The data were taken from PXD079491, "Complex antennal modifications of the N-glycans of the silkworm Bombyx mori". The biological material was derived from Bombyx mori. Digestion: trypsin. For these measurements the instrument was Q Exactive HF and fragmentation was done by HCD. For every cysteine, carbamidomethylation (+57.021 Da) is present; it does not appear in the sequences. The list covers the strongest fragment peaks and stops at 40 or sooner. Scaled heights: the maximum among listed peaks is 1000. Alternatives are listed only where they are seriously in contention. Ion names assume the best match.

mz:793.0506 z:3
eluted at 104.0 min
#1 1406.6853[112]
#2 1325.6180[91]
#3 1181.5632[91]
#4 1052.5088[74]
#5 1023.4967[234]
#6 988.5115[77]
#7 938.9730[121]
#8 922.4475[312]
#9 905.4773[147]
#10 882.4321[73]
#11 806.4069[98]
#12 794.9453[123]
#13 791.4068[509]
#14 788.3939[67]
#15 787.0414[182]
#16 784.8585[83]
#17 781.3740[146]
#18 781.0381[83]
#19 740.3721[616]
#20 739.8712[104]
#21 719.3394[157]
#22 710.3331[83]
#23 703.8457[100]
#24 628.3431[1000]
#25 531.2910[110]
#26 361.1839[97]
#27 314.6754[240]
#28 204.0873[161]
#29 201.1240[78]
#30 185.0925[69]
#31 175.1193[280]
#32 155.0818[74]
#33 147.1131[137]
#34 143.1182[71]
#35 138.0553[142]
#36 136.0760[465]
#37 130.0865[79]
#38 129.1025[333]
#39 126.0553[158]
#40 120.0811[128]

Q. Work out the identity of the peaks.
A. immonium Y 136.0760; int PG 155.0818; y1 175.1193; int TV 201.1240; y6²⁺ 314.6754; y3 361.1839; y5 531.2910; y6 628.3431; b14-H2O²⁺ 719.3394; b15-H2O²⁺ 784.8585; p-H2O³⁺ 787.0414; b7-H2O 788.3939; y7 791.4068; b7 806.4069; b8 905.4773; y8 922.4475; b9-CH4SO 988.5115; y9 1023.4967; b9 1052.5088; y11 1181.5632; y13 1325.6180

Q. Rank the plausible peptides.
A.
#1 KDLYANTVM[+15.9949]SGGTTMYPGIADR - 99%

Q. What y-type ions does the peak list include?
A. y1, y3, y5, y6, y7, y8, y9, y11 and y13.

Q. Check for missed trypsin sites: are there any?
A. Cleavage was missed after K1, for a total of 1.

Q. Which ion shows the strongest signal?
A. The ion observed at m/z 628.3431 is y6. It represents the last 6 residues (PGIADR), charge 1+.

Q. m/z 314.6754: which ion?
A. Peak m/z 314.6754 -> y6²⁺: the last 6 residues (PGIADR), charge 2+.